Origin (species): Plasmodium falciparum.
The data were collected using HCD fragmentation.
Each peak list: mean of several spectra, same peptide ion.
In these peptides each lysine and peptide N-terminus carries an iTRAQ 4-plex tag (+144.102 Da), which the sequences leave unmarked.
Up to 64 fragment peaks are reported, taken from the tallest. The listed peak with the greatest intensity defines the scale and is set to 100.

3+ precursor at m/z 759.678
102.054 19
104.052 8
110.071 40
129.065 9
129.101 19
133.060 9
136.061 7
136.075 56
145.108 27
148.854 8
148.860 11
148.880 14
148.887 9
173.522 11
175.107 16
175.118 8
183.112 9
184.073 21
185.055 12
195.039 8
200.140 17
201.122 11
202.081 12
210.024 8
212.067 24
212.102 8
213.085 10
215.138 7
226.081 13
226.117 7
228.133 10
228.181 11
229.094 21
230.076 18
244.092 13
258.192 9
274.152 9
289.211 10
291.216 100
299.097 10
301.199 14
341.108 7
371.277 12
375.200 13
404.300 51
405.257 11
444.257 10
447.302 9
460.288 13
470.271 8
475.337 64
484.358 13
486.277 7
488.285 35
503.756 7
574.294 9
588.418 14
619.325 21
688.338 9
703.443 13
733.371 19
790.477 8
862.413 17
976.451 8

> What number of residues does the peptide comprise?
A total of 17 residues.

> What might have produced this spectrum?
#1 ETLMNENS[+79.9663]DNDSDIAIK (85%)
#2 ETLMNENSDNDS[+79.9663]DIAIK (10%)
These differ only in where the modification sits.

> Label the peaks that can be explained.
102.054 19 imm E
104.052 8 imm M
110.071 40 ?
129.065 9 ?
129.101 19 ?
133.060 9 ?
136.061 7 ?
136.075 56 ?
145.108 27 whole tag
148.854 8 ?
148.860 11 ?
148.880 14 ?
148.887 9 ?
173.522 11 ?
175.107 16 ?
175.118 8 ?
183.112 9 ?
184.073 21 ?
185.055 12 ?
195.039 8 ?
200.140 17 ?
201.122 11 ?
202.081 12 ?
210.024 8 ?
212.067 24 ?
212.102 8 ?
213.085 10 ?
215.138 7 ?
226.081 13 ?
226.117 7 ?
228.133 10 ?
228.181 11 ?
229.094 21 ?
230.076 18 ?
244.092 13 ?
258.192 9 ?
274.152 9 b1
289.211 10 ?
291.216 100 y1
299.097 10 ?
301.199 14 ?
341.108 7 ?
371.277 12 ?
375.200 13 b2
404.300 51 y2
405.257 11 ?
444.257 10 y7-H2O++
447.302 9 ?
460.288 13 a3
470.271 8 b3-H2O
475.337 64 y3
484.358 13 ?
486.277 7 ?
488.285 35 b3
503.756 7 ?
574.294 9 ?
588.418 14 y4
619.325 21 b4
688.338 9 ?
703.443 13 y5
733.371 19 b5
790.477 8 y6
862.413 17 b6
976.451 8 b7

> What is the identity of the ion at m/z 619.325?
m/z 619.325 is b4: the first 4 residues (ETLM), charge 1+.